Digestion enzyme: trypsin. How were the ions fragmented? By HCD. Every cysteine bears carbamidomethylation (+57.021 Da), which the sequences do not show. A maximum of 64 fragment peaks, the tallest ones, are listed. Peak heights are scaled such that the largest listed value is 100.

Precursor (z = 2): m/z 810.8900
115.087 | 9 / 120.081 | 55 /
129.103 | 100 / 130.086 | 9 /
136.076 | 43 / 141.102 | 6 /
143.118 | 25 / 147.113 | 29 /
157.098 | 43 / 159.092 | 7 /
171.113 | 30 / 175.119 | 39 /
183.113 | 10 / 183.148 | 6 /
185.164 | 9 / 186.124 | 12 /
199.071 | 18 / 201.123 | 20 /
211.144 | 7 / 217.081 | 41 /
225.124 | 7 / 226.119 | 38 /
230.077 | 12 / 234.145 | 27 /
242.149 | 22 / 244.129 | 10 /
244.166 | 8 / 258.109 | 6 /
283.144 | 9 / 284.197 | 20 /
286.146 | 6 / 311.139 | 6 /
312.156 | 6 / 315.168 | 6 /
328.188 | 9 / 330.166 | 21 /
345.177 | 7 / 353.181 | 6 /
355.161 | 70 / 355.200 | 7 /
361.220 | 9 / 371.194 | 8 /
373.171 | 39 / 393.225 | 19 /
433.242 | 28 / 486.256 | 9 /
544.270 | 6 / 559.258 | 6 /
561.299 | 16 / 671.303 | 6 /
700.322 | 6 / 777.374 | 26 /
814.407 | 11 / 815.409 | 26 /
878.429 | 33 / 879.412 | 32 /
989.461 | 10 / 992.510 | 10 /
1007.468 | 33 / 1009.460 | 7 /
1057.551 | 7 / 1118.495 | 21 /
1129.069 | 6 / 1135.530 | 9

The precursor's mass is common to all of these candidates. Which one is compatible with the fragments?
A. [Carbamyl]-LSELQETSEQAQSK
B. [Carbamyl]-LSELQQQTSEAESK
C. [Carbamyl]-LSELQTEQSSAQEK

A, that is, [Carbamyl]-LSELQETSEQAQSK.

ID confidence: 99%
Interpreted peaks: 147.113 is y1+, 234.145 is y2+, 433.242 is y4+, 561.299 is y5+, 777.374 is y7+, 878.429 is y8+, 1007.468 is y9+, 1135.530 is y10+, 157.098 is b1+, 244.129 is b2+, 373.171 is b3+, 486.256 is b4+, 130.086 is y1-NH3+, 544.270 is y5-NH3+, 989.461 is y9-H2O+, 1118.495 is y10-NH3+, 559.258 is y10-H2O++, 226.119 is b2-H2O+, 355.161 is b3-H2O+, 129.103 is a1+, 345.177 is a3+, 199.071 is internal SE-H2O, 217.081 is internal SE, 242.149 is internal LQ, 258.109 is internal QE, 312.156 is internal SEL-H2O, 330.166 is internal SEL, 353.181 is internal ELQ-H2O, 371.194 is internal ELQ